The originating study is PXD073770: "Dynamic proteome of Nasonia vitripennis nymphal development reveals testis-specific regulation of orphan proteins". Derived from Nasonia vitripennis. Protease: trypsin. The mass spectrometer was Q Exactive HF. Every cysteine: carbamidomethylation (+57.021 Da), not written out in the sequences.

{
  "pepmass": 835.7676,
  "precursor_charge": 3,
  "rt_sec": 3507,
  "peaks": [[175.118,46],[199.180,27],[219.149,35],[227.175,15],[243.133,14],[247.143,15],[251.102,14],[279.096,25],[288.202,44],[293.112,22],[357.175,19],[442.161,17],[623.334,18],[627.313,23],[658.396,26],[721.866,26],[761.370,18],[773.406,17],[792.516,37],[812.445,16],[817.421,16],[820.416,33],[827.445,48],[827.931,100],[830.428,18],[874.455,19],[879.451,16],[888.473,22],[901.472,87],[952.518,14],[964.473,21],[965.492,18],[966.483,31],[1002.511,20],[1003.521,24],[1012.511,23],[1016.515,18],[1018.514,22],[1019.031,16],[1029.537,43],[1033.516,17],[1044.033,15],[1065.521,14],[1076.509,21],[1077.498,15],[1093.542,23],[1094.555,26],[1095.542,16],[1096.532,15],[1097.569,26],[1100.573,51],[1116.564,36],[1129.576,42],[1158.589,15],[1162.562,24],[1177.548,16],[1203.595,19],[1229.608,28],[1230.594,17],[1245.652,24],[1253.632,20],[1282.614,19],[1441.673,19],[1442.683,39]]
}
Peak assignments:
175.118 → y1
761.370 → y6
874.455 → y7
1002.511 → y8
1116.564 → y9
1253.632 → y10
627.313 → y10²⁺
1018.514 → y17²⁺
243.133 → b2
357.175 → b3
888.473 → y15-NH3²⁺
952.518 → y16-NH3²⁺
1003.521 → y8 iso1
Suggested sequence: LENLDKQNAILHNQIQELSER (90%)
Modified residues: none
Molecular formula: C106H177N33O37
Calculated monoisotopic mass: 2504.2983 Da
Share of listed intensity explained: 18%
Bond coverage: 9 of 20
Neutral mass: 2504.281 Da